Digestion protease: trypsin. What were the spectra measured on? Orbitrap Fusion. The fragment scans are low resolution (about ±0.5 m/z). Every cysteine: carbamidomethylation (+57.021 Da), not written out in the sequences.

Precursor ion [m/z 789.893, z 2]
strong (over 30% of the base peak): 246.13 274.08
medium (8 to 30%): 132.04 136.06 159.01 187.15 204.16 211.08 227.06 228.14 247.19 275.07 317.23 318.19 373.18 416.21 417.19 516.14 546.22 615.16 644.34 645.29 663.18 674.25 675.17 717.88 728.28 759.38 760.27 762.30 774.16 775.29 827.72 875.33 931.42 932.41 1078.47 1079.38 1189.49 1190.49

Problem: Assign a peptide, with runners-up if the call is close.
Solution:
  SWVQFGDDEVVLGK: 0.99

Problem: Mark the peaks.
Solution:
ion	m/z
immonium W	159.01
y2+	204.16
a2+	246.13
b2+	274.08
y3+	317.23
b3+	373.18
y4+	416.21
y6+	644.34
y7+	759.38
y9+	931.42
y9+ isotope	932.41
y10+	1078.47
y10+ isotope	1079.38

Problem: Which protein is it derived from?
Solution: Histidinol dehydrogenase (hisD, Q110G8), residues 106 to 119.

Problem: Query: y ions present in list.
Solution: y2, y3, y4, y6, y7, y9 and y10.

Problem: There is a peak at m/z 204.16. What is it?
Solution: The ion at m/z 204.16 is y2+, corresponding to the last 2 residues (GK), charge 1+.